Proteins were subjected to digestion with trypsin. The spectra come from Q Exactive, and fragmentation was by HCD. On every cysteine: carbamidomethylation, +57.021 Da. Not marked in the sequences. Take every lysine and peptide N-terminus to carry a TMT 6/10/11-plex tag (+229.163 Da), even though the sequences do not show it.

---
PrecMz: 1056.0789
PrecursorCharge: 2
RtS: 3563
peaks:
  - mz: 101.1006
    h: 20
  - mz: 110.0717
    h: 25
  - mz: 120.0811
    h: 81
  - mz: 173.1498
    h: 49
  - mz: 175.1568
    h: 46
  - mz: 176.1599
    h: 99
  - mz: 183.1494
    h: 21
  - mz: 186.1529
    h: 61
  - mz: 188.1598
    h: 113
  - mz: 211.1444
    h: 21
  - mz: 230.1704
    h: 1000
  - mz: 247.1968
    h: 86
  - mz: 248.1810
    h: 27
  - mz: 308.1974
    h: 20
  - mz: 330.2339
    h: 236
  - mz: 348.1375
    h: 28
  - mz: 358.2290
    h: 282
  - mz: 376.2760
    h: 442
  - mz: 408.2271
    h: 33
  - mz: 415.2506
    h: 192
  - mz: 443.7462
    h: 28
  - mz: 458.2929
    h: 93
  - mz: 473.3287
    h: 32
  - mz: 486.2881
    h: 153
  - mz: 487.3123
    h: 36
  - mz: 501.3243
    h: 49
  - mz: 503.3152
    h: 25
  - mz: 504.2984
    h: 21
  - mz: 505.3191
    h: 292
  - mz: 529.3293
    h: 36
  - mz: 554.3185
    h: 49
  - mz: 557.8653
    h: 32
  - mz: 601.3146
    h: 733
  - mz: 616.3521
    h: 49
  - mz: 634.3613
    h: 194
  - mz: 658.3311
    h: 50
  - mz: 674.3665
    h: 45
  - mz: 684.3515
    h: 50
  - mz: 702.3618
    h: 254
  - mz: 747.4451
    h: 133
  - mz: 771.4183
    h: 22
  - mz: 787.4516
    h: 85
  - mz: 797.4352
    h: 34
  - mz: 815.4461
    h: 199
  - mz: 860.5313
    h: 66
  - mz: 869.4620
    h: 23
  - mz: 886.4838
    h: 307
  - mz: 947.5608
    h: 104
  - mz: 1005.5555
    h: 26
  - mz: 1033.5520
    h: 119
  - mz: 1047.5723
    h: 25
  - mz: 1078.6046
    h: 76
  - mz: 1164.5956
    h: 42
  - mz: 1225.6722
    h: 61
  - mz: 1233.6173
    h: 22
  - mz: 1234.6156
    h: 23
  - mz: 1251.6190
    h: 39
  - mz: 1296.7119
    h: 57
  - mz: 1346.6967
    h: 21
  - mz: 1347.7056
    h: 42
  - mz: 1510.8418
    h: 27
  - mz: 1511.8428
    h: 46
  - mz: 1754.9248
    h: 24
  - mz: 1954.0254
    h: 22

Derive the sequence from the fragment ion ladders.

A precursor at m/z 1056.0789 with charge 2+ means a neutral mass of 2110.143 Da.

y series | from C-terminus | start H2O + H+ (19.018):
y1 376.2760: +357.2582 = K(+229.16)
y2 505.3191: +129.0431 = E
y3 634.3613: +129.0422 = E
y4 747.4451: +113.0838 = L/I
y5 860.5313: +113.0862 = L/I
y6 947.5608: +87.0295 = S
y7 1078.6046: +131.0438 = M
y8 1225.6722: +147.0676 = F
y9 1296.7119: +71.0397 = A
y11 1510.8418: +214.1299 = a mass that would fit L/I + T
From the last y ion to the intact peptide (MH+): 600.31 = unidentified residues

The b-ion series, read from the N-terminus, with a start of 1.007 (one proton):
b1 358.2290: +357.2217 = Q with the terminal +229.16
b2 415.2506: +57.0216 = G
b3 486.2881: +71.0375 = A
b4 601.3146: +115.0265 = D
b5 702.3618: +101.0472 = T
b6 815.4461: +113.0843 = L/I
b7 886.4838: +71.0377 = A
b8 1033.5520: +147.0682 = F
b9 1164.5956: +131.0436 = M
b10 1251.6190: +87.0234 = S

Calculated mass 2110.139 Da; matched peptide QGADTLAFMSLLEEK. The mass differences alone cannot distinguish L from I.

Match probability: 99%
Explained peaks:
376.2760,y1+
505.3191,y2+
634.3613,y3+
747.4451,y4+
860.5313,y5+
947.5608,y6+
1078.6046,y7+
1225.6722,y8+
1296.7119,y9+
1510.8418,y11+
358.2290,b1+
415.2506,b2+
486.2881,b3+
601.3146,b4+
702.3618,b5+
815.4461,b6+
886.4838,b7+
1033.5520,b8+
1164.5956,b9+
1251.6190,b10+
487.3123,y2-H2O+
616.3521,y3-H2O+
684.3515,b5-H2O+
797.4352,b6-H2O+
869.4620,b7-NH3+
1233.6173,b10-H2O+
1346.6967,b11-H2O+
330.2339,a1+
458.2929,a3+
674.3665,a5+
787.4516,a6+
1005.5555,a8+
1047.5723,p-NH3++
120.0811,imm. F
230.1704,cleaved tag
1234.6156,b10-H2O+ isotope
1511.8428,y11+ isotope